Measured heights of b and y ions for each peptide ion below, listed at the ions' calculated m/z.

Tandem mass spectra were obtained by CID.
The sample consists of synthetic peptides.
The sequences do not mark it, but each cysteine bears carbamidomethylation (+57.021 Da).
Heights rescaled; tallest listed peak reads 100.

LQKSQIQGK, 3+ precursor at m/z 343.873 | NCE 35
147.113 ... 11 <y_1>;
166.600 ... 1 <y_3^2>;
204.134 ... 4 <y_2>;
223.142 ... 3 <y_4^2>;
229.142 ... 4 <b_4^2>;
242.150 ... 20 <b_2>;
287.171 ... 6 <y_5^2>;
293.171 ... 5 <b_5^2>;
332.193 ... 87 <y_3>;
370.245 ... 1 <b_3>;
394.735 ... 83 <y_7^2>;
413.743 ... 6 <b_7^2>;
442.253 ... 17 <b_8^2>;
445.277 ... 9 <y_4>;
458.764 ... 100 <y_8^2>;
573.336 ... 4 <y_5>;
585.336 ... 3 <b_5>;
660.367 ... 8 <y_6>;
698.420 ... 1 <b_6>;
826.478 ... 1 <b_7>

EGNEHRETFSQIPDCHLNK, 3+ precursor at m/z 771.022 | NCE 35
256.153 ... 1 <y_4^2>;
261.156 ... 2 <y_2>;
284.112 ... 1 <b_5^2>;
301.114 ... 1 <b_3>;
336.168 ... 1 <y_5^2>;
362.162 ... 1 <b_6^2>;
374.240 ... 2 <y_3>;
430.157 ... 1 <b_4>;
442.208 ... 15 <y_7^2>;
477.207 ... 2 <b_8^2>;
498.750 ... 3 <y_8^2>;
511.299 ... 2 <y_4>;
550.741 ... 4 <b_9^2>;
562.779 ... 1 <y_9^2>;
567.216 ... 2 <b_5>;
594.257 ... 6 <b_10^2>;
606.296 ... 2 <y_10^2>;
658.287 ... 51 <b_11^2>;
671.329 ... 12 <y_5>;
714.829 ... 78 <b_12^2>;
723.317 ... 2 <b_6>;
730.354 ... 2 <y_12^2>;
763.355 ... 1 <b_13^2>;
786.356 ... 3 <y_6>;
820.869 ... 4 <b_14^2>;
852.359 ... 1 <b_7>;
883.409 ... 100 <y_7>;
900.884 ... 1 <b_15^2>;
941.455 ... 6 <y_15^2>;
953.407 ... 2 <b_8>;
969.413 ... 3 <b_16^2>;
996.493 ... 10 <y_8>;
1005.976 ... 3 <y_16^2>;
1025.955 ... 8 <b_17^2>;
1062.998 ... 1 <y_17^2>;
1082.977 ... 3 <b_18^2>;
1091.508 ... 1 <y_18^2>;
1100.476 ... 2 <b_9>;
1124.552 ... 1 <y_9>;
1187.508 ... 1 <b_10>;
1211.584 ... 3 <y_10>;
1315.566 ... 2 <b_11>;
1358.652 ... 1 <y_11>;
1428.650 ... 4 <b_12>;
1459.700 ... 1 <y_12>;
1588.742 ... 1 <y_13>;
1640.730 ... 1 <b_14>

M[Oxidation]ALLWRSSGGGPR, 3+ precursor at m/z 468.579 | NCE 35
165.100 ... 1 <y_3^2>;
175.119 ... 1 <y_1>;
219.080 ... 15 <b_2>;
222.122 ... 1 <y_5^2>;
265.638 ... 1 <y_6^2>;
272.172 ... 2 <y_2>;
309.154 ... 1 <y_7^2>;
329.193 ... 1 <y_3>;
332.164 ... 24 <b_3>;
386.215 ... 4 <y_4>;
387.204 ... 9 <y_8^2>;
394.218 ... 8 <b_6^2>;
437.734 ... 3 <b_7^2>;
443.236 ... 10 <y_5>;
445.248 ... 10 <b_4>;
480.244 ... 44 <y_9^2>;
481.250 ... 27 <b_8^2>;
509.761 ... 1 <b_9^2>;
530.268 ... 3 <y_6>;
536.786 ... 100 <y_10^2>;
593.328 ... 83 <y_11^2>;
615.308 ... 1 <b_12^2>;
617.300 ... 6 <y_7>;
628.847 ... 19 <y_12^2>;
631.327 ... 2 <b_5>;
773.401 ... 1 <y_8>;
787.428 ... 1 <b_6>;
874.460 ... 1 <b_7>;
959.481 ... 1 <y_9>;
961.492 ... 1 <b_8>;
1075.535 ... 1 <b_10>